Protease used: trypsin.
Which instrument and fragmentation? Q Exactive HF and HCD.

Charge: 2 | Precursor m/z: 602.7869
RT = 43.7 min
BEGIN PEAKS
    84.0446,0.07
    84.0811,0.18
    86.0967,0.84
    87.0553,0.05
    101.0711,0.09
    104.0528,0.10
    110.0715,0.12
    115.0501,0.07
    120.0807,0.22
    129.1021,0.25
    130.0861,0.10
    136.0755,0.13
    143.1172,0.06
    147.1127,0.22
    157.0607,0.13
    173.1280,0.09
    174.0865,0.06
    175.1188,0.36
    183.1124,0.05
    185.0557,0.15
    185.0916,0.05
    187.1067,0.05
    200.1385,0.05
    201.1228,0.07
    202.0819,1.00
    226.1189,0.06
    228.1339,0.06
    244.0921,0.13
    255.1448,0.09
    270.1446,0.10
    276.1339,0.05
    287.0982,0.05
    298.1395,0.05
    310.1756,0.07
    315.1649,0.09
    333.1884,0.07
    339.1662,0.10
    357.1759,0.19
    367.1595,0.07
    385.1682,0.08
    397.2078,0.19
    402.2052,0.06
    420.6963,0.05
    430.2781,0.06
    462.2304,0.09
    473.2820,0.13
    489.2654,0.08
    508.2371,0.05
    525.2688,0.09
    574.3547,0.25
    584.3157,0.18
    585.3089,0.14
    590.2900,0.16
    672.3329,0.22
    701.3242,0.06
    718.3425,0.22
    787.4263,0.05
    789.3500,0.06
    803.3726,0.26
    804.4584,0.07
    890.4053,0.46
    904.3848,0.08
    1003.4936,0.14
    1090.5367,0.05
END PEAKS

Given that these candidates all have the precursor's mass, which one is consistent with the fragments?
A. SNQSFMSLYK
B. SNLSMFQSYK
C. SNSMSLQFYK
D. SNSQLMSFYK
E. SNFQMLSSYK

B, SNLSMFQSYK. Count the b and y ions that match: 4 for A, 10 for B, 5 for C, 4 for D and 5 for E.

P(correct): 99%
Marked peaks:
147.11 → y1
310.18 → y2
397.21 → y3
525.27 → y4
672.33 → y5
803.37 → y6
890.41 → y7
1003.49 → y8
202.08 → b2
315.16 → b3
129.10 → y1-18
130.09 → y1-17
508.24 → y4-17
185.06 → b2-17
298.14 → b3-17
385.17 → b4-17
174.09 → a2
173.13 → internal LS-28
183.11 → internal LS-18
200.14 → internal NL-28
201.12 → internal LS
228.13 → internal NL
276.13 → internal FQ
84.04 → Imm-Q-17
84.08 → Imm-K-17
86.10 → Imm-L/I
87.06 → Imm-N
101.07 → Imm-Q
104.05 → Imm-M
120.08 → Imm-F
136.08 → Imm-Y